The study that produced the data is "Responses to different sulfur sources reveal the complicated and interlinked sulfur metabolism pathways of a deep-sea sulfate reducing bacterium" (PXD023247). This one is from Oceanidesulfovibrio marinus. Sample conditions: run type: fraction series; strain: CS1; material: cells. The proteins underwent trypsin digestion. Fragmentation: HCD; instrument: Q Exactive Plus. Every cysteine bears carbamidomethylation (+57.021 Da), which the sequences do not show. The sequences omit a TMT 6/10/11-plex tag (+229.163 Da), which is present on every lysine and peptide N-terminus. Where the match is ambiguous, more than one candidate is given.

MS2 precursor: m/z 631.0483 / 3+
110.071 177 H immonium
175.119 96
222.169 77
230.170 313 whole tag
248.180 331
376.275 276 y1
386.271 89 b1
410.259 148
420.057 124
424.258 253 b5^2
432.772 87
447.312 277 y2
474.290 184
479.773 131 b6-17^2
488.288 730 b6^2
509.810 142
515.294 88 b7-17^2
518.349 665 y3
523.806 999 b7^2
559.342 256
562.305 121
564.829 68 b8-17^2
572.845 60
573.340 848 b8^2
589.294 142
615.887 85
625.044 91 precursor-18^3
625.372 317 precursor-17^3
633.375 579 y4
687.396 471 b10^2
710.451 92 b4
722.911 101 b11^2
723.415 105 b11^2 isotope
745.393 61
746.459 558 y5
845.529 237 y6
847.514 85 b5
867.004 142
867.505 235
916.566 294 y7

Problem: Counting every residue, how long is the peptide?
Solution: 13 residues in total.

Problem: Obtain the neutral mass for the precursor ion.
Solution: Taking the proton mass 1.00728 off the m/z and then multiplying by 3 gives 1890.123 Da.

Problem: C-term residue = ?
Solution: Residue: lysine (K).

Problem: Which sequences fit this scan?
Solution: RVPQHQAVIDAAK (high)

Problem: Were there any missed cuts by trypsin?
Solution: The peptide has 1, after R1.

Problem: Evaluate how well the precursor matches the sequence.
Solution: theoretical_mz=631.0474; error=+1.4 ppm.

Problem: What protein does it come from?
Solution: SDR family oxidoreductase (E8L03_11170, A0ABX6NFR1), residues 80 to 92; it is shared, with other genes numbering 1.

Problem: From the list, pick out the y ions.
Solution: y1, y2, y3, y4, y5, y6 and y7.